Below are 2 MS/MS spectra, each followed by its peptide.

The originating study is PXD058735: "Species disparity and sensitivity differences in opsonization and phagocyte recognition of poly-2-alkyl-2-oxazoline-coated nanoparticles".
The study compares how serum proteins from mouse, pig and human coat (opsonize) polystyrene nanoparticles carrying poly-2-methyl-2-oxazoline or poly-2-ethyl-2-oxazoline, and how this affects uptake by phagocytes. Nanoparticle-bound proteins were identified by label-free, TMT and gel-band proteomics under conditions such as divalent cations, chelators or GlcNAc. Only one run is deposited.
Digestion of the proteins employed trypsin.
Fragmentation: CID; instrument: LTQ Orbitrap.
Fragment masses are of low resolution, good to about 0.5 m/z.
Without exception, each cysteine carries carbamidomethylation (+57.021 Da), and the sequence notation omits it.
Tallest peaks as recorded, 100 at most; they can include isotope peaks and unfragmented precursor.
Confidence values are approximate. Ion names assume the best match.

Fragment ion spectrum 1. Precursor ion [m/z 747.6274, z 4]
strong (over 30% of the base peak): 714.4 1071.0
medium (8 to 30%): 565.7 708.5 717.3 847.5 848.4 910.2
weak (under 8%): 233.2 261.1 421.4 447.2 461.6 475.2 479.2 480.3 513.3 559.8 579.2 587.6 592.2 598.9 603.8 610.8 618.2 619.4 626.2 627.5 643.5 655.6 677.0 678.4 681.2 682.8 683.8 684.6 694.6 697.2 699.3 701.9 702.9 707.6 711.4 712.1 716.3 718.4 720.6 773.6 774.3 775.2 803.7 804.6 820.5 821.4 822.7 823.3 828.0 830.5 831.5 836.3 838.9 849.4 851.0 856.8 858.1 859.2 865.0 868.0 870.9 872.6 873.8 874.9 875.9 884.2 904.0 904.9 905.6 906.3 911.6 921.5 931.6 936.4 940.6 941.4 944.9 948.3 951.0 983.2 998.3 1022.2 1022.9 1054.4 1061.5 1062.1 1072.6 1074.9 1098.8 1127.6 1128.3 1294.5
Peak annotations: 565.7 = y16+++, 708.5 = y20-H2O+++ or y20-NH3+++, 714.4 = y20+++, 717.3 = b7-H2O, 718.4 = b7-H2O isotope, 720.6 = y6, 830.5 = b8-H2O, 831.5 = b8-H2O isotope, 847.5 = y16++, 848.4 = b8, 849.4 = b8 isotope, 874.9 = b16-H2O++, 904.9 = y17++, 910.2 = y26+++, 940.6 = y18++, 1022.2 = y19++, 1071.0 = y20++, 1294.5 = b12
Likeliest peptide: FLCTGGVIPYADPNTCKGDSGGPLIIHK - high
Mods: only the fixed ones

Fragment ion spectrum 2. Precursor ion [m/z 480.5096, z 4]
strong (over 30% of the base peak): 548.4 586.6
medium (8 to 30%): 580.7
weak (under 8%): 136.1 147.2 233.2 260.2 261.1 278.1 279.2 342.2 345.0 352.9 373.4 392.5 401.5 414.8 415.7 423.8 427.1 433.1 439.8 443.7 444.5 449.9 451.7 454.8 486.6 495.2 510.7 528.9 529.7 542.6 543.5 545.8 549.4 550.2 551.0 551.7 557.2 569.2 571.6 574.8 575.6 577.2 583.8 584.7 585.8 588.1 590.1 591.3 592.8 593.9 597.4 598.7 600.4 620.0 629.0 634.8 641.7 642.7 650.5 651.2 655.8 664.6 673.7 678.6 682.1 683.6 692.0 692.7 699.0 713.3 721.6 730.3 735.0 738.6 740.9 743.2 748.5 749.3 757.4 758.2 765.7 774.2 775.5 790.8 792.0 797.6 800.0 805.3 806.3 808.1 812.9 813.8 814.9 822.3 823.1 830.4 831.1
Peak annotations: 261.1 = b2-NH3, 278.1 = b2, 528.9 = y9++, 548.4 = y13+++, 749.3 = b5, 830.4 = b13++
Likeliest peptide: YNWRENLDRDIALLK - very high
Mods: none